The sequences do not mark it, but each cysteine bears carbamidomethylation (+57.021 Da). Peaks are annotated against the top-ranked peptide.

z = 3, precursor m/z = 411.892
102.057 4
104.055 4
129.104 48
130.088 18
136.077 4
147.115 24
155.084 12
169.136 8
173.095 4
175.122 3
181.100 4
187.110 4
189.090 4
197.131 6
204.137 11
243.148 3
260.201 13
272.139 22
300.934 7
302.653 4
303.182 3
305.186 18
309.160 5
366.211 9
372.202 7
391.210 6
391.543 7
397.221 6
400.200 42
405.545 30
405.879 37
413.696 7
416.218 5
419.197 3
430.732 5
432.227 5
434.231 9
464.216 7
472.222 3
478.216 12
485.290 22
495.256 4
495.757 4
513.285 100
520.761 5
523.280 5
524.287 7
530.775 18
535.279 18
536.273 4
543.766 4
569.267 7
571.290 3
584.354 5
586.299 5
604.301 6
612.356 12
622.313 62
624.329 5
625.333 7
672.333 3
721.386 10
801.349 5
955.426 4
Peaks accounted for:
147.12 y1
204.14 y2
305.19 y3
434.23 y4
535.28 y5
622.31 y6
721.39 y7
272.14 b2
400.20 b4
513.29 b5
612.36 b6
129.10 y1-H2O
130.09 y1-NH3
187.11 y2-NH3
416.22 y4-H2O
604.30 y6-H2O
302.65 y6-H2O 2+
372.20 a4
485.29 a5
189.09 internal ST
102.06 imm. E
Best hit: RN(deam)GALVSTETGK, near certain, 99%
Modified residues: deamidation on N2; Theoretical neutral mass: 1232.6361 Da; Intensity explained: 59%; Backbone bonds with an ion: 9 of 11; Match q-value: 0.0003; Precursor neutral mass: 1232.654 Da

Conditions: Experimental condition: material: bacterial cells; medium: meat simulation medium; time: exponential growth phase. Digestion enzyme: trypsin. These are HCD spectra acquired on Q Exactive HF-X.